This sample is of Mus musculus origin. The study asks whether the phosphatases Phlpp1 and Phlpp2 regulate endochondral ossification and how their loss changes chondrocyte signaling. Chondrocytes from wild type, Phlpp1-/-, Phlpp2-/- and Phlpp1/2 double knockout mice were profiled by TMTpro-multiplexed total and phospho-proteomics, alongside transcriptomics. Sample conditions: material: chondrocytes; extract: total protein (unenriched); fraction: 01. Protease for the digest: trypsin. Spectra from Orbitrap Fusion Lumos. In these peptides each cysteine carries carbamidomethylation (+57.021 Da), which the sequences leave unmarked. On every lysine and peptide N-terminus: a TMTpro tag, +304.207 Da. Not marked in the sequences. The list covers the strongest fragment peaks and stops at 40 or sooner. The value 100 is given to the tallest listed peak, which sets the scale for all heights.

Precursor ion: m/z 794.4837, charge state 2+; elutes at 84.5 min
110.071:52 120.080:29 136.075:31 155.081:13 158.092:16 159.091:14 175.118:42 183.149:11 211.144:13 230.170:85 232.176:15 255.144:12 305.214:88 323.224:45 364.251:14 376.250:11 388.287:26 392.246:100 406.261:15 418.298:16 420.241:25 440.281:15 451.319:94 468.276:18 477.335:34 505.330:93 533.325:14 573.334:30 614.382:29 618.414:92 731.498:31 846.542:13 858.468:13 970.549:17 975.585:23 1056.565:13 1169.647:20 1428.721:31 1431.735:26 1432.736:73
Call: SIILNEYK
ID confidence: 0.99
PTMs: only the fixed ones | Calculated mass: 1586.9529 Da | Error: -0.0 ppm | Explained intensity: 46% | Backbone bonds with an ion: 6 of 7 | Neutral mass: 1586.953 Da
What each peak is: b1 (392.246), y1 (451.319), b2 (505.330), b3 (618.414), whole tag (305.214), a2 (477.335), b4 (731.498), immonium Y (136.075), y2 (614.382), y5 (970.549), a1 (364.251)